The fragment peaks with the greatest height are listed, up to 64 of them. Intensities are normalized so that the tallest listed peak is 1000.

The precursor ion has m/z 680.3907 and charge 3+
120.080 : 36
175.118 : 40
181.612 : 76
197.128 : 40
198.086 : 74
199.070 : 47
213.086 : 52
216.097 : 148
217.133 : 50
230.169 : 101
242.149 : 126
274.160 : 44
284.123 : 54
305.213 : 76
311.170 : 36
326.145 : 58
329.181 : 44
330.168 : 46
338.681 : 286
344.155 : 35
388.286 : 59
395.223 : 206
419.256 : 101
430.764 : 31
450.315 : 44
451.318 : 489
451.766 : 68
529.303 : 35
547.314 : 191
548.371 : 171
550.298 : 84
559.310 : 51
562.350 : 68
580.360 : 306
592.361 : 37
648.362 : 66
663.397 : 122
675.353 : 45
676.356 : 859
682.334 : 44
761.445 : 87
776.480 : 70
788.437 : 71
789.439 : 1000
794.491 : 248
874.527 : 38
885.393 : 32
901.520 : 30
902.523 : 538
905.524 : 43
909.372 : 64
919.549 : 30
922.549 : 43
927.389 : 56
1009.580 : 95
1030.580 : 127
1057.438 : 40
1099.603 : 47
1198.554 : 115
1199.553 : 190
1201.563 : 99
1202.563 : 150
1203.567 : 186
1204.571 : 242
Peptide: [TMTpro]-NQELLQSQLTEK[TMTpro] (99%)
Mods: a TMTpro tag on the N-terminus and a TMTpro tag on K12 | Chemical formula: C76[13C]14H153N19[15N]4O29 | Share of listed intensity explained: 63% | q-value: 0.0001 | Observed mass: 2038.150 Da
Annotated peaks: int QS-H2O at 198.086, int QS at 216.097, int LQ at 242.149, whole tag at 305.213, int LQS-H2O at 311.170, int QSQ-H2O at 326.145, int LQS at 329.181, int QSQ at 344.155, b1 at 419.256, y1 at 451.318, b2-H2O at 529.303, b2 at 547.314, y2-H2O at 562.350, y2 at 580.360, a3 at 648.362, y3-H2O at 663.397, b3 at 676.356, a4 at 761.445, y4-H2O at 776.480, b4 at 789.439, y4 at 794.491, a5 at 874.527, b5 at 902.523, y5-NH3 at 905.524, y5 at 922.549, y6 at 1009.580, b6 at 1030.580, b7-H2O at 1099.603

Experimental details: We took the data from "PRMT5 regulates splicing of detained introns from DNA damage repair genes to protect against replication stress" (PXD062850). Biological source: Homo sapiens. Sample details: material: Merkel cell carcinoma cells. The enzyme used for digestion was trypsin. Precursors were fragmented using HCD; instrument: Orbitrap Eclipse.